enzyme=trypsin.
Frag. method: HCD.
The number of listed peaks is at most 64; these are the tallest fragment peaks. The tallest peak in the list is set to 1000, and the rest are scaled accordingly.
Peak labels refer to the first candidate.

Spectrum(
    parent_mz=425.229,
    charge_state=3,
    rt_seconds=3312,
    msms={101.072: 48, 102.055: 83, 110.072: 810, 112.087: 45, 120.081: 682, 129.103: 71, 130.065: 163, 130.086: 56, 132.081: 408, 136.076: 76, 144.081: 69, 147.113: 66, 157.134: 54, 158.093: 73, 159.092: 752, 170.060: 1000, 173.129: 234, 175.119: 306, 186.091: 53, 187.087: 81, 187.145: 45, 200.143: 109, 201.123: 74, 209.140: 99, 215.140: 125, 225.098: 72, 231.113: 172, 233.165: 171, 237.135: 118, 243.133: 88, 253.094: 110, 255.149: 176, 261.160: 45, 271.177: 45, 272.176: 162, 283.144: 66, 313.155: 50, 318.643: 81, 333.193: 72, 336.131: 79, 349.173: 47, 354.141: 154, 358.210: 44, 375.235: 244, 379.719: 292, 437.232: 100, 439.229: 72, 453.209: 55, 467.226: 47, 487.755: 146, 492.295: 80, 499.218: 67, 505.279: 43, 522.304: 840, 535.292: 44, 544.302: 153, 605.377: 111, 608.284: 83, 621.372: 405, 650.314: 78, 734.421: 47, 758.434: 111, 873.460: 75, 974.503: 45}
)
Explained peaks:
  110.072 H immonium
  112.087 R-NH3 immonium
  120.081 F immonium
  158.093 y1-NH3
  159.092 W immonium
  173.129 internal SI-CO
  175.119 y1
  187.145 internal LT-CO
  201.123 internal SI
  209.140 internal HV-CO
  215.140 internal LT
  225.098 internal DH-CO
  237.135 internal HV
  253.094 internal DH
  271.177 y2-NH3
  272.176 a2
  336.131 internal TDH-H2O
  354.141 internal TDH
  358.210 y3-NH3
  375.235 y3
  379.719 y6^2+
  437.232 y7^2+
  453.209 internal TDHV
  467.226 internal LTDH
  487.755 y8^2+
  505.279 y4-NH3
  522.304 y4
  535.292 y9-H2O^2+
  544.302 y9^2+
  621.372 y5
  758.434 y6
  873.460 y7
  974.503 y8
Shortlist:
1) WLTDHVFSIR [0.99]
Molecular formula: C60H88N16O15
Calculated monoisotopic mass: 1272.6615 Da
Share of listed intensity explained: 63%
Cleavages seen: 8 of 9
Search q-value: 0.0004
Observed mass: 1272.665 Da
Termini: one end was not made by the enzyme
Residues the ladder does not order: S8-I9